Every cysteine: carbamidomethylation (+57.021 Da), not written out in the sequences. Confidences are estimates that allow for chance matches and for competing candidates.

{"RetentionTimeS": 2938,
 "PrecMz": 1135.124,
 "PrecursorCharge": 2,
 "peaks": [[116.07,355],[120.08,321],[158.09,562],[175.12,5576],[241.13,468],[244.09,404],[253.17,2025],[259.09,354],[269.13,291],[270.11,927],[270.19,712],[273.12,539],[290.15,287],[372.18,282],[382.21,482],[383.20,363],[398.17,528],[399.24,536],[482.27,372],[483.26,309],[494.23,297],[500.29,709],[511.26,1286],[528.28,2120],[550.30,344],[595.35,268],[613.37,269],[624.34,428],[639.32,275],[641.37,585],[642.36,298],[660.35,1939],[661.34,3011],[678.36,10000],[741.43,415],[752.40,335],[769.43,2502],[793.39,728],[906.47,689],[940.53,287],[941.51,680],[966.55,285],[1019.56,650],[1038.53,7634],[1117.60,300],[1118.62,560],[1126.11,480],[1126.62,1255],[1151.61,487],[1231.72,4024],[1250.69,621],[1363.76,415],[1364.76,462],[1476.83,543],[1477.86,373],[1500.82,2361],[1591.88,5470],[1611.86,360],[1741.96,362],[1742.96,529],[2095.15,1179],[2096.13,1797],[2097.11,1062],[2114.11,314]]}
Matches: {"LREEIQPGDIVIIDQFIDR": "99%"}
PTMs: none; Theoretical neutral mass: 2268.2114 Da; Share of listed intensity explained: 87%; Cleavages seen: 14 of 18; Protein's organism: Homo sapiens; Residues the ladder does not order: L1-R2, P7-D9, F16-I17
Fragment matches: 120.08 [imm. F] | 158.09 [y1-NH3+] | 175.12 [y1+] | 244.09 [int. DQ] | 253.17 [b2-NH3+] | 259.09 [int. EE] | 270.11 [int. PGD] | 270.19 [b2+] | 273.12 [y2-NH3+] | 290.15 [y2+] | 382.21 [b3-NH3+] | 383.20 [int. PGDI] | 398.17 [int. QPGD] | 399.24 [b3+] | 482.27 [int. PGDIV] | 500.29 [a4+] | 511.26 [b4-NH3+] | 528.28 [b4+] | 550.30 [y4+] | 595.35 [int. PGDIVI] | 613.37 [a5+] | 624.34 [b5-NH3+] | 641.37 [b5+] | 660.35 [y5-H2O+] | 661.34 [y5-NH3+] | 678.36 [y5+] | 741.43 [a6+] | 752.40 [b6-NH3+] | 769.43 [b6+] | 793.39 [y6+] | 906.47 [y7+] | 1019.56 [y8+] | 1038.53 [b9+] | 1126.11 [precursor-H2O++] | 1126.62 [precursor-NH3++] | 1151.61 [b10+] | 1231.72 [y10+] | 1250.69 [b11+] | 1363.76 [b12+] | 1364.76 [b12+ isotope] | 1500.82 [y13+] | 1591.88 [b14+] | 1611.86 [y14-NH3+] | 1741.96 [y15+] | 1742.96 [y15+ isotope]

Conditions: Species: Homo sapiens. Fragmentation = HCD.